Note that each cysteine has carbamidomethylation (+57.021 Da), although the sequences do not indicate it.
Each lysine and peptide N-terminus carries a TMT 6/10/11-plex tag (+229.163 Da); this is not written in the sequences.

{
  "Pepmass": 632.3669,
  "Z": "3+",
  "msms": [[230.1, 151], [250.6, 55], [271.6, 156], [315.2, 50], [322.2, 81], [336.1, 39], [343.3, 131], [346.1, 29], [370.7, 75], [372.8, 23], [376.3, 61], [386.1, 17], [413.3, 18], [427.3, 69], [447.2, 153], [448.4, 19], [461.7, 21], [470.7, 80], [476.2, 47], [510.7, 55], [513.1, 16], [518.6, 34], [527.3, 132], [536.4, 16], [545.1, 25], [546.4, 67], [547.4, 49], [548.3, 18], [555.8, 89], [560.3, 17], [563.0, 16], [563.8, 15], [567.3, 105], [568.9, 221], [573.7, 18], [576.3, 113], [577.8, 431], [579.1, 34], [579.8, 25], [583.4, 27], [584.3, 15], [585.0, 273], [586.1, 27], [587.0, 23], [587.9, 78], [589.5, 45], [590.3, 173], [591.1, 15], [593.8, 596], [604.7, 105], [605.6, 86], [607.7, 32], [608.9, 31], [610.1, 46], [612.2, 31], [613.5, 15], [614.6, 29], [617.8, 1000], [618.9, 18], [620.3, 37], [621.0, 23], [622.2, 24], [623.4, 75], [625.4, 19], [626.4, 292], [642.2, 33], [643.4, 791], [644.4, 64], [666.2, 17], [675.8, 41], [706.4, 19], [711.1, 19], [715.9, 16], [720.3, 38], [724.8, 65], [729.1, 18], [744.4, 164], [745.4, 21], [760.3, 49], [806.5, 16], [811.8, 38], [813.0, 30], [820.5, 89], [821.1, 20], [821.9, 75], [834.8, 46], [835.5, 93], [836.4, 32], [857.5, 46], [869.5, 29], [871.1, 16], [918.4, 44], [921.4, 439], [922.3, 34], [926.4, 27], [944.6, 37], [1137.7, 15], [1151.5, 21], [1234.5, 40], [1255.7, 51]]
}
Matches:
1. RRES(ph)ISLTPVAK, probability 0.99
Formula: C74[13C]8H146N21[15N]2O25P; Calculated monoisotopic mass: 1894.0807 Da; Precursor error: -1.0 ppm; Explained intensity: 46%; Cleavages seen: 8 of 11; Source protein: Sodium/nucleoside cotransporter 1 (SLC28A1, O00337); Neutral mass: 1894.079 Da; Order not shown by the fragments: R1-R2, E3-I5
Peak annotations: b2(2+) at 271.6 | y4(2+) at 322.2 | b4-H3PO4(2+) at 370.7 | y1 at 376.3 | b5-H3PO4(2+) at 427.3 | y2 at 447.2 | y2 iso1 at 448.4 | b6-H3PO4(2+) at 470.7 | b7-H3PO4(2+) at 527.3 | y3 at 546.4 | b7-H2O(2+) at 567.3 | b7(2+) at 576.3 | b8-H3PO4(2+) at 577.8 | b8-H2O(2+) at 617.8 | y4 at 643.4 | y4 iso1 at 644.4 | b10(2+) at 724.8 | y5 at 744.4 | y5 iso1 at 745.4 | b4-H2O at 820.5 | y6 at 857.5 | y7 at 944.6 | b7 at 1151.5 | y10-H3PO4 at 1255.7

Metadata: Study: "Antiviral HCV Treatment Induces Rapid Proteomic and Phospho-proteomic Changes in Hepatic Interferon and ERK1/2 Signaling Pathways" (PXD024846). Species sampled: Homo sapiens. Note that the instrument was Orbitrap Fusion. Fragment tolerance: 0.5 m/z.